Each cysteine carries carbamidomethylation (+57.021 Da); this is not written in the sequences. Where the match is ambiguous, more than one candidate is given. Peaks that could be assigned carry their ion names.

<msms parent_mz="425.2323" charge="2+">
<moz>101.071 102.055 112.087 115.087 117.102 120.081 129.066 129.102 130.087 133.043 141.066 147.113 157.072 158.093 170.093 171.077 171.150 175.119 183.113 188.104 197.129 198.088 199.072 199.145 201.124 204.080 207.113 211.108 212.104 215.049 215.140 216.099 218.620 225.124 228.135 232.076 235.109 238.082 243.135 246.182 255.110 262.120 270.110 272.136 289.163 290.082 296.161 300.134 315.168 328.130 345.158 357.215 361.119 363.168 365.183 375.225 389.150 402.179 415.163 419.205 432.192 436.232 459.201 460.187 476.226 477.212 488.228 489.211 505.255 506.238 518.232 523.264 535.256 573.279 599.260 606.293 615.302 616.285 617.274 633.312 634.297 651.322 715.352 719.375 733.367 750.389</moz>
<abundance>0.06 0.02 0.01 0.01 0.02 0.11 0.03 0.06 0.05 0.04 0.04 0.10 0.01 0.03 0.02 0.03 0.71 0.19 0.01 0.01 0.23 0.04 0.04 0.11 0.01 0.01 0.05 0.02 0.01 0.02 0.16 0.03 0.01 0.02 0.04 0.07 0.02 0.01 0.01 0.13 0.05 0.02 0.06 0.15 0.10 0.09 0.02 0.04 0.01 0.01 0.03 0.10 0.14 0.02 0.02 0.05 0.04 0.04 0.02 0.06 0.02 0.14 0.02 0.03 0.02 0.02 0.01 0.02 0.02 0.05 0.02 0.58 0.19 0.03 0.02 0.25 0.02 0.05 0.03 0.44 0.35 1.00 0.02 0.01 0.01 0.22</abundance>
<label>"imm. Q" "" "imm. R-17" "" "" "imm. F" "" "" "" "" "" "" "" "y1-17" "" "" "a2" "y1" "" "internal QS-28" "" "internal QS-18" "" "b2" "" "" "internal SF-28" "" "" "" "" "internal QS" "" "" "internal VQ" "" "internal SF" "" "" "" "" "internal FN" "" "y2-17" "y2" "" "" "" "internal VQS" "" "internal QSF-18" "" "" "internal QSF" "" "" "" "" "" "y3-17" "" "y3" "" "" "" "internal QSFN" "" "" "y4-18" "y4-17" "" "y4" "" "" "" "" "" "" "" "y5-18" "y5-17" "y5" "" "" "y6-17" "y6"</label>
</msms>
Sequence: VVQSFNR (prob. 0.99)
PTMs: none
Elemental formula: C37H60N12O11
Monoisotopic mass: 848.4505 Da
Mass error: -0.5 ppm
Explained intensity: 63%
Cleavages seen: 6 of 6
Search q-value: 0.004
Observed mass: 848.450 Da

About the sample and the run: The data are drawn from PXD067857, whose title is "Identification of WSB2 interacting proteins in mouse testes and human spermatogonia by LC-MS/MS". Species in the dataset: Homo sapiens and Mus musculus. The enzyme used for digestion was trypsin. Instrument | Orbitrap Fusion Lumos. Fragments with a clear isotope pattern were recalculated as singly charged ions.